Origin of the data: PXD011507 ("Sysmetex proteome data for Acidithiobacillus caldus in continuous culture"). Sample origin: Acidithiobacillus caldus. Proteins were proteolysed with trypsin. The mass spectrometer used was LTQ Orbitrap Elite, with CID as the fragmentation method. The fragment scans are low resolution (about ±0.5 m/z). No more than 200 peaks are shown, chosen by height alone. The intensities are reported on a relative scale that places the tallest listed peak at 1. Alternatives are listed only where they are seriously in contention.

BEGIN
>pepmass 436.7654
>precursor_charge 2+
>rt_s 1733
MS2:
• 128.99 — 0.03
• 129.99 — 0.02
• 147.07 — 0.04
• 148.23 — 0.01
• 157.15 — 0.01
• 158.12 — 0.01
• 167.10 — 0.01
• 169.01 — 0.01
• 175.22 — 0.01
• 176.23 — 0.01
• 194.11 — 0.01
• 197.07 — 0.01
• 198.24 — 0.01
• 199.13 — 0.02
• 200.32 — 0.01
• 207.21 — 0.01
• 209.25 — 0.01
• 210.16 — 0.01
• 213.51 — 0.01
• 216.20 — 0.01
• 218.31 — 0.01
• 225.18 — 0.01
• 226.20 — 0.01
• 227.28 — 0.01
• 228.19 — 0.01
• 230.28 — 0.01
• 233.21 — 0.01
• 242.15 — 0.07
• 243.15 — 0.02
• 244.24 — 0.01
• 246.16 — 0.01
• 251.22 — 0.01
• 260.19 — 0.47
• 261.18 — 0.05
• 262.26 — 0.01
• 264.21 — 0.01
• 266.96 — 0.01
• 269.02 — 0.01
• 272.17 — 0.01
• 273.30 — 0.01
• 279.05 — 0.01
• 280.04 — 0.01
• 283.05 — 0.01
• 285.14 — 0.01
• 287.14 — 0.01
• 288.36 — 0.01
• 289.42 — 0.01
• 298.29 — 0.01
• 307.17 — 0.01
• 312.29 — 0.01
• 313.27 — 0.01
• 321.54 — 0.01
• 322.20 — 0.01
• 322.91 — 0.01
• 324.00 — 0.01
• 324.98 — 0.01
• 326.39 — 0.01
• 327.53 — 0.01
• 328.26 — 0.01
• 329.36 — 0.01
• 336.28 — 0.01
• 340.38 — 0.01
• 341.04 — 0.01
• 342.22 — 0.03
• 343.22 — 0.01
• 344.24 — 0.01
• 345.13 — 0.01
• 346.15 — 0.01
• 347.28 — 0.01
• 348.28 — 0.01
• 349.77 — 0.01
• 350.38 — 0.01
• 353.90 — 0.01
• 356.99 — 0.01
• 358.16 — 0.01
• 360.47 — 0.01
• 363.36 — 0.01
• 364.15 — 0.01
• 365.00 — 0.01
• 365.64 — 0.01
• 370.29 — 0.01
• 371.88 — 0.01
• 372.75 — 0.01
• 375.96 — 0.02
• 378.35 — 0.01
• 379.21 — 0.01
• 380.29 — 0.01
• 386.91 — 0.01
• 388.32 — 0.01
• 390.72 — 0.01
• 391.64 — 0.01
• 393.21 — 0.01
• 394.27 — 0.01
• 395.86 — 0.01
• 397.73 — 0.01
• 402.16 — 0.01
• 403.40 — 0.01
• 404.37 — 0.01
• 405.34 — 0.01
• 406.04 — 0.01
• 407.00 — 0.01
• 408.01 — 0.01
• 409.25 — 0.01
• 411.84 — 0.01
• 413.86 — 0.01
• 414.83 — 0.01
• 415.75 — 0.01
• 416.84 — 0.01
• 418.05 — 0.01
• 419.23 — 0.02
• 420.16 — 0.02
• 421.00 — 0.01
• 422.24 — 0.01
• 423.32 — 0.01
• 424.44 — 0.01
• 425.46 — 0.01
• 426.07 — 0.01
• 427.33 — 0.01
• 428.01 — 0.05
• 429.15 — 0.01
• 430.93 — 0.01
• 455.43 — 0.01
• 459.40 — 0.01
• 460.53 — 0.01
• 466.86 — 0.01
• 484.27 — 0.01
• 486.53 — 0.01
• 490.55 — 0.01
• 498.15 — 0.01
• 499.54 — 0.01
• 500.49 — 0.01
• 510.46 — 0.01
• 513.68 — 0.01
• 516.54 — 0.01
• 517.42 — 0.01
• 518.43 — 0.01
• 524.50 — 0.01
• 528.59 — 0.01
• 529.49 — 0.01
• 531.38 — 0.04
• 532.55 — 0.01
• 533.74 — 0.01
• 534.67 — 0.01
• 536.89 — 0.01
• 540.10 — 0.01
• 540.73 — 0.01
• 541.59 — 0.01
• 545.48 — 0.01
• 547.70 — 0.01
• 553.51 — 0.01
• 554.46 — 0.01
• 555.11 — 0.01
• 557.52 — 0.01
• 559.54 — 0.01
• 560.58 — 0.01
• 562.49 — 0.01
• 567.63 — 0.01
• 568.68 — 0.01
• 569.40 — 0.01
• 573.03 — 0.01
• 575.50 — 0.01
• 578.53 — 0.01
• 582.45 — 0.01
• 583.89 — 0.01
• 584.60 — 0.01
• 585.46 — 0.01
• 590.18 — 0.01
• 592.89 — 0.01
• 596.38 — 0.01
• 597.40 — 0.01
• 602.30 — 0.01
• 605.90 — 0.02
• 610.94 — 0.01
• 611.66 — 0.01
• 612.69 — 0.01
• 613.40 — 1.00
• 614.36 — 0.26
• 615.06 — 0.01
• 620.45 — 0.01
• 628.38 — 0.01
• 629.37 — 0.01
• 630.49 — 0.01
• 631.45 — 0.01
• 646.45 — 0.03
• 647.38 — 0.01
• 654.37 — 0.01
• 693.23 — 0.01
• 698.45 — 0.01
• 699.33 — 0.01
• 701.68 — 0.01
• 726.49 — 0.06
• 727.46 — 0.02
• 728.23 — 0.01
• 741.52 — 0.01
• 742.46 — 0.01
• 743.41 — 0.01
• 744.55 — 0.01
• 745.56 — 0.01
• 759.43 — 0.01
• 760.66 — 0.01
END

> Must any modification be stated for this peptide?
No, there is none to report.

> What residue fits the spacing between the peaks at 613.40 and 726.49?
The match is leucine or isoleucine (L/I): gap 113.09, residue mass 113.08.

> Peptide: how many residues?
7 amino acid residues.

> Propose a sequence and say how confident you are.
* LLDRDIK 0.99

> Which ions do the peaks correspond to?
b5	613.40
y2	260.19
b5 13C	614.36
y2-H2O	242.15
b6	726.49
prec-H2O++	428.01
y1	147.07
y4	531.38
y5	646.45
b3	342.22
b6 13C	727.46
y5 13C	647.38
y4 13C	532.55

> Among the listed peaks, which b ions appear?
b3, b5 and b6.

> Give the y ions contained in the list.
y1, y2, y4 and y5.